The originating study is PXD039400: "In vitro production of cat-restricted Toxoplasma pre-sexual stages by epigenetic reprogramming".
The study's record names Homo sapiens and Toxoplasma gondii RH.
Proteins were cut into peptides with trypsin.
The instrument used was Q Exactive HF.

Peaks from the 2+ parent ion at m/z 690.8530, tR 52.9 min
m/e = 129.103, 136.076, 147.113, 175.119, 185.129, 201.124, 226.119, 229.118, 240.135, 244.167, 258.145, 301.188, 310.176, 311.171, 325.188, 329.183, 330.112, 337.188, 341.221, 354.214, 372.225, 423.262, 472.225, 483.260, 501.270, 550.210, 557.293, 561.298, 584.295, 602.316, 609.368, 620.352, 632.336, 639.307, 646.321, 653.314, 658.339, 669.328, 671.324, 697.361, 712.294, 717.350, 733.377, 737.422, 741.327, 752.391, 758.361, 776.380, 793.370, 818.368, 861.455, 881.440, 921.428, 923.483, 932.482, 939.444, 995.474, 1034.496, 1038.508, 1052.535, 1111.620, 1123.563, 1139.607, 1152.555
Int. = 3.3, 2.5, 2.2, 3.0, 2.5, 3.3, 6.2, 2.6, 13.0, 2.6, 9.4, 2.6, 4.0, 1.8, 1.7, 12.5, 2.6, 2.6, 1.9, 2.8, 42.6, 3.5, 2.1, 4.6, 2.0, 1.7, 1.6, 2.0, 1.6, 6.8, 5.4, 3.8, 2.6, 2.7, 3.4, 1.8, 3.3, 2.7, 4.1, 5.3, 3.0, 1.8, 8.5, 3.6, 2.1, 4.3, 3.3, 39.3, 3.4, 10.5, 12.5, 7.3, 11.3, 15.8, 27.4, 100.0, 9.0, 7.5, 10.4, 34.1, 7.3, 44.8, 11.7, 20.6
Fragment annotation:
y1-18: 129.103
Imm-Y: 136.076
y1: 147.113
AI internal: 185.129
PQ internal: 226.119
b3-18: 240.135
b3: 258.145
a4: 301.188
b4-18: 311.171
b4: 329.183
y3-18: 354.214
y3: 372.225
y4-18: 483.260
y4: 501.270
y5: 602.316
y7: 776.380
y8-18: 921.428
y8: 939.444
y9: 1052.535
y10: 1123.563
Match: ASVAIYSSTEPQK
Reliability: 99%
Other contenders: -
Matched intensity: 59% | Cleavages seen: 8 of 12 | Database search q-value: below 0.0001 | Observed mass: 1379.691 Da | Order taken from the database: A1-V3, P11-Q12